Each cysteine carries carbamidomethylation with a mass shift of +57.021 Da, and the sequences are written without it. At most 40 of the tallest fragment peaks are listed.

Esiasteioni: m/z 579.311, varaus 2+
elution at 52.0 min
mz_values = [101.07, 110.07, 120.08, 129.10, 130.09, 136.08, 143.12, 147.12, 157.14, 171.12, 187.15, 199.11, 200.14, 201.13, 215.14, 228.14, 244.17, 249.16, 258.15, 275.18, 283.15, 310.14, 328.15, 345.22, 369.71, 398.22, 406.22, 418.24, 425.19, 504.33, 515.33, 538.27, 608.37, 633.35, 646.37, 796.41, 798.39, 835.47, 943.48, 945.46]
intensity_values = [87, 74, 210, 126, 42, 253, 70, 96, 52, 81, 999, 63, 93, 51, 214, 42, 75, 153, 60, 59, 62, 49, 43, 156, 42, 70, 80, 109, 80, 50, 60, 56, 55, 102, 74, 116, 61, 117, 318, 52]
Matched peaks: 101.07 = imm Q | 120.08 = imm F | 129.10 = y1-18 | 130.09 = y1-17 | 136.08 = imm Y | 147.12 = y1 | 187.15 = a2 | 200.14 = NL-28 internal | 215.14 = b2 | 228.14 = NL internal | 258.15 = y2-17 | 275.18 = y2 | 406.22 = y3 | 425.19 = FYN internal | 538.27 = IFYN internal | 633.35 = y5 | 796.41 = y6 | 943.48 = y7
Call: TIFYNLMQK
ID confidence: 99%
Intensity explained: 65%; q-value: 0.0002; Protein: Heme chaperone HemW (hemN, A0A1D2LDX4); Organism: Brochothrix thermosphacta; Observed mass: 1156.607 Da
Probable co-eluting peptide: IFHPIPEGSIMGIPTK, 3+, precursor 579.66. Ions: 345.22 = y3 | 398.22 = b3 | 515.33 = y5 | 608.37 = b5 | 646.37 = y6

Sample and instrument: Conditions of this sample: material: bacterial cells; medium: meat simulation medium; time: exponential growth phase. Digestion protease: trypsin. Acquired on Q Exactive HF-X with HCD.